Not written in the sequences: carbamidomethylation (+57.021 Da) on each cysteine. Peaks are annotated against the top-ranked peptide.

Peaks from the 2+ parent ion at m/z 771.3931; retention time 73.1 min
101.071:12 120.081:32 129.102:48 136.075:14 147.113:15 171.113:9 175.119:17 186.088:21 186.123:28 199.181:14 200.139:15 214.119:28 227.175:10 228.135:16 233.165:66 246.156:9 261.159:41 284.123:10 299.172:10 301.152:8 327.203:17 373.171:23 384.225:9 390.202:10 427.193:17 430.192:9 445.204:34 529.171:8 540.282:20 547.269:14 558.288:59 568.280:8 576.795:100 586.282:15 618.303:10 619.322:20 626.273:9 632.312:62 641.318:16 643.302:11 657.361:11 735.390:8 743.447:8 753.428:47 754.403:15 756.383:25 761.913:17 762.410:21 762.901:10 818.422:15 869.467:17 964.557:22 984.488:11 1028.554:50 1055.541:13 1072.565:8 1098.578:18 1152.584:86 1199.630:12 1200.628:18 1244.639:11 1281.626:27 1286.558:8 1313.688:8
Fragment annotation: 120.08 immonium F | 175.12 y(1) | 233.17 a(2) | 261.16 b(2) | 284.12 internal PAD | 390.20 b(3) | 540.28 b(5)-H2O | 558.29 b(5) | 568.28 y(10)-NH3^2 | 576.80 y(10)^2 | 619.32 y(5) | 632.31 y(11)-H2O^2 | 641.32 y(11)^2 | 756.38 y(6) | 869.47 y(7) | 984.49 y(8) | 1055.54 y(9) | 1152.58 y(10) | 1281.63 y(11)
Interpretation: FIEPADLHAEMLR
Est. probability: 99%
Other candidates: none in contention
Modifications: none; Elemental formula: C69H108N18O20S; Precursor mass error: +0.5 ppm; Explained intensity: 46%; Bond coverage: 8 of 12; Order not fixed by the main ion series: F1-I2, A9-L12

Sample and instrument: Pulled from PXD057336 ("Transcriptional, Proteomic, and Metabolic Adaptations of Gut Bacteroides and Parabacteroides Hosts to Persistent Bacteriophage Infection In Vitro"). The enzyme used for digestion was trypsin. The fragmentation method was HCD, and the measurements were made on Orbitrap Exploris 480.